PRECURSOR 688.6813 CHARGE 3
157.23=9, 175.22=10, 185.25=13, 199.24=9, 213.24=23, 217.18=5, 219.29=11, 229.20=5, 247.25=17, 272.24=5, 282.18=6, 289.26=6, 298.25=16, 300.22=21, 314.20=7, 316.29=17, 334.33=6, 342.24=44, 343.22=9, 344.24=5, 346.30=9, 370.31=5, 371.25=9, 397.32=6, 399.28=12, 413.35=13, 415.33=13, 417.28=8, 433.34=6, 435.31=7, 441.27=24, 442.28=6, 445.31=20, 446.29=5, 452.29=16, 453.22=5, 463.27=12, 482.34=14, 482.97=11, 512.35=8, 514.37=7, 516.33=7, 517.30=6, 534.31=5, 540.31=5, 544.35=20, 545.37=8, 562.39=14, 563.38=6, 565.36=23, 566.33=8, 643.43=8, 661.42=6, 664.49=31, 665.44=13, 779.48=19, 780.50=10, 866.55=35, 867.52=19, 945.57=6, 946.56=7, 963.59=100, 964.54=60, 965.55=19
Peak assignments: 175.22 (y1 +R) | 289.26 (y2 +N) | 452.29 (y3 +Y) | 565.36 (y4 +L) | 664.49 (y5 +V) | 779.48 (y6 +D) | 866.55 (y7 +S) | 963.59 (y8 +P) | 482.34 (y8++) | 217.18 (b2 +ES) | 316.29 (b3 +V) | 463.27 (b4 +F) | 562.39 (b5 +V) | 661.42 (b6 +V) | 157.23 (y1-H2O) | 272.24 (y2-NH3) | 946.56 (y8-NH3) | 199.24 (b2-H2O) | 298.25 (b3-H2O) | 445.31 (b4-H2O) | 544.35 (b5-H2O) | 446.29 (b4-H2O M+1) | 453.22 (y3 M+1) | 545.37 (b5-H2O M+1) | 563.38 (b5 M+1) | 566.33 (y4 M+1) | 665.44 (y5 M+1) | 780.50 (y6 M+1) | 867.52 (y7 M+1) | 964.54 (y8 M+1)
Ranking:
  ESVFVVPDEVPSDVLYNR (confident)
Modifications: none | Elemental formula: C93H142N22O31 | Calculated mass: 2063.0211 Da | Mass error: +0.5 ppm | Cleavages seen: 13 of 17 | Organism: Apis mellifera | Termini: one end was not made by the enzyme | Order not fixed by the main ion series: E1-S2, P7-V10

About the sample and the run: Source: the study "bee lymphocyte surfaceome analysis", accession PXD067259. In terms of species, the sample is from Apis mellifera. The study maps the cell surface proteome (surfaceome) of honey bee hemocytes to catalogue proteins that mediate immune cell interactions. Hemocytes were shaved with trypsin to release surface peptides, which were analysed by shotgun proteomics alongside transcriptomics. The sample: material: hemocytes; extract: cell-surface tryptic shaving peptides. enzyme=trypsin. Measured on Orbitrap Exploris 240 (HCD). Expect fragment mass errors of up to 0.5 m/z.